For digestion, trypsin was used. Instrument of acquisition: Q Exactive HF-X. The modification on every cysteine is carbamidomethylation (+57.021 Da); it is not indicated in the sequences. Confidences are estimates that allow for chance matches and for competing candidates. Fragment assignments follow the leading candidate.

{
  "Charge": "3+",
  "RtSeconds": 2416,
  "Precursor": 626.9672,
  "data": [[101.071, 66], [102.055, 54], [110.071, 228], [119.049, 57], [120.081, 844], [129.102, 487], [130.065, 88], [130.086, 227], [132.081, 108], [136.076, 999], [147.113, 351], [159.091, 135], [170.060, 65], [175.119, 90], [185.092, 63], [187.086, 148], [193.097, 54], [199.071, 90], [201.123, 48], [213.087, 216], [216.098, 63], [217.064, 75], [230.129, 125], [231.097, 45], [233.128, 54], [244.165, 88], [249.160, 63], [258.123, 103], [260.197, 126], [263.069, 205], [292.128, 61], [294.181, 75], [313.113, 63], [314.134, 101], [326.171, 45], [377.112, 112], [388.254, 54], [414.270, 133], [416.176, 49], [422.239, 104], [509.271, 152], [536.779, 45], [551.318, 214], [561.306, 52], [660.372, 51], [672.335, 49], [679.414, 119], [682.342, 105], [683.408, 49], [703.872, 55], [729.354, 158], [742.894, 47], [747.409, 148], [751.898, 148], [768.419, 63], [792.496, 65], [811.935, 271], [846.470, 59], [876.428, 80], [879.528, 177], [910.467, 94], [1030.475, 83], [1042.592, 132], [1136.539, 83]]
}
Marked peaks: y1 147.11 | y2 260.20 | y3 388.25 | y4 551.32 | y5 679.41 | y6 792.50 | y7 879.53 | y8 1042.59 | y12^2 751.90 | b2 263.07 | b3 377.11 | y1-18 129.10 | y1-17 130.09 | y12-18^2 742.89 | b2-64 199.07 | b3-64 313.11 | internal PD-28 185.09 | internal SL 201.12 | internal PD 213.09 | internal YQ 292.13 | internal PDT 314.13 | immonium Q 101.07 | immonium F 120.08 | immonium Y 136.08
ID: M(ox)DNPDTFYSLKYQIK - 0.99
Precursor error: -3.8 ppm | Explained intensity: 58% | Stretches of unproven order: M1-D2, P4-F7